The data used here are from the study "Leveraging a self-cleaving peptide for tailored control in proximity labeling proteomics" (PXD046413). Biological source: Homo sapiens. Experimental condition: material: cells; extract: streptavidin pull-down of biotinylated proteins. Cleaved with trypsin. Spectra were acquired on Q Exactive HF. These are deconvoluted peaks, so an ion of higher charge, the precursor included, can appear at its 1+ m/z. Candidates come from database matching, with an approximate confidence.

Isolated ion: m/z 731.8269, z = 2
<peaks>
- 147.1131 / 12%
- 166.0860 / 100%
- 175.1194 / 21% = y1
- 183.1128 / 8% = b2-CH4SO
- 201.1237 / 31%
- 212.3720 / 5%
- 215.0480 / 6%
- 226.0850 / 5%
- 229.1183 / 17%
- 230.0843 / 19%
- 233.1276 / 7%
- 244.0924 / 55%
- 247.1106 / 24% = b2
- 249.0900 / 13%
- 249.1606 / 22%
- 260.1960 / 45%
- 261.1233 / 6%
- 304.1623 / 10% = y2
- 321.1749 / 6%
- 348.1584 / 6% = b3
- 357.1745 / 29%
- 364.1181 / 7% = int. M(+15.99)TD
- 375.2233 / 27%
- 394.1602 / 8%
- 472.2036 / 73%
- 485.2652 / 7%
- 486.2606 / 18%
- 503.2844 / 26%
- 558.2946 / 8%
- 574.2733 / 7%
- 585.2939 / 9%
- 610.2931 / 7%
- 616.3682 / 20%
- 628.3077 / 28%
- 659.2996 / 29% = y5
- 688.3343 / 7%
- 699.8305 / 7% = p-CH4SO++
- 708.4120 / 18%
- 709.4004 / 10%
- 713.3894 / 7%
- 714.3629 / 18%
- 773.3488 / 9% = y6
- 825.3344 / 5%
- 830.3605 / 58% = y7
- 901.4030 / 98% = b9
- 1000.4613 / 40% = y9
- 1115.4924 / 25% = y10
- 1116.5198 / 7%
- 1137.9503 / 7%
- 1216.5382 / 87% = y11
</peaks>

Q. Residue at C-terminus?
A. Arginine (R)

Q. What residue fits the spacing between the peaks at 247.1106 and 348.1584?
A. Between the peaks lies a gap of 101.0478, matching threonine (T), for which the residue mass is 101.0477.

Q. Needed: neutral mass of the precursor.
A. Neutral mass = 2 × (m/z − 1.00728) = 1461.639 Da.

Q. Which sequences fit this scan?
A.
* VM(+15.99)TDVAGNPEEER (very strong)

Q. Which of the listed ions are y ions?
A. y1, y2, y5, y6, y7, y9, y10 and y11.